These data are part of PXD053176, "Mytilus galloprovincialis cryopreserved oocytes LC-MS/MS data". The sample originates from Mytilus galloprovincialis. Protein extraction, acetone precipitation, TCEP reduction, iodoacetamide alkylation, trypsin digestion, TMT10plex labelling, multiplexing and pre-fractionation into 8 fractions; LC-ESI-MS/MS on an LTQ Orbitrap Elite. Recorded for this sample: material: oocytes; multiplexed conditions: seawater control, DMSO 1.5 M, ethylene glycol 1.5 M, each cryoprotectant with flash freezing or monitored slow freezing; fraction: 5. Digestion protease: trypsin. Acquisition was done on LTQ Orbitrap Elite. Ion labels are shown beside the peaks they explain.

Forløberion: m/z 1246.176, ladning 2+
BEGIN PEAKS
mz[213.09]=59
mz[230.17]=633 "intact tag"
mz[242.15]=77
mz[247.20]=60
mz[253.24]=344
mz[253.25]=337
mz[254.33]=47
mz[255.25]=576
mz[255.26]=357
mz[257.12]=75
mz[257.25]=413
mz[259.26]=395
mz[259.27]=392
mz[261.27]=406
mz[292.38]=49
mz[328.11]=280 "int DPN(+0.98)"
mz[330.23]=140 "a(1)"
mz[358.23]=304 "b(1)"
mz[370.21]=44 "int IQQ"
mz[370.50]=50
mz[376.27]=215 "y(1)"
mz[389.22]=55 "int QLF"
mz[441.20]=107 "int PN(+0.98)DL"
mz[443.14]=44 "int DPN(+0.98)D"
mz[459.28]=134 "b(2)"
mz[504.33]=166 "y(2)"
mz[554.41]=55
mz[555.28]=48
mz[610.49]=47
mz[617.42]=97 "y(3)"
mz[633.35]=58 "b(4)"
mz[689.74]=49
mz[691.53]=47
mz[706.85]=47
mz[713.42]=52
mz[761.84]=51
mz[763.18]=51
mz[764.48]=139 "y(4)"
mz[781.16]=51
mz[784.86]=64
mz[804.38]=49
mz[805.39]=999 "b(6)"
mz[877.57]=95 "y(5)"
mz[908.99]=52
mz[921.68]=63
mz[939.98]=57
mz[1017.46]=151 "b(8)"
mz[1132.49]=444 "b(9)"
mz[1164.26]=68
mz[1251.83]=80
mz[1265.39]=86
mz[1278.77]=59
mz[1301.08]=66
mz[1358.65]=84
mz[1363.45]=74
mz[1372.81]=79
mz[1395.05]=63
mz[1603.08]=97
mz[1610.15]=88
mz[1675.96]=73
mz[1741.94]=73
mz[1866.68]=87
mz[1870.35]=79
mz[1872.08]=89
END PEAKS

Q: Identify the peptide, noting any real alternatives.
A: (+229.16)-QTSSGDPN(+0.98)DLIQQLFIQK(+229.16) [98%]

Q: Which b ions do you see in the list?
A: b1, b2, b4, b6, b8 and b9.

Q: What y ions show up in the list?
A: y1, y2, y3, y4 and y5.

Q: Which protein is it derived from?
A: ATP synthase-coupling factor 6, mitochondrial (MGAL_10B092373A, A0A8B6GBE6), residues 32 to 49.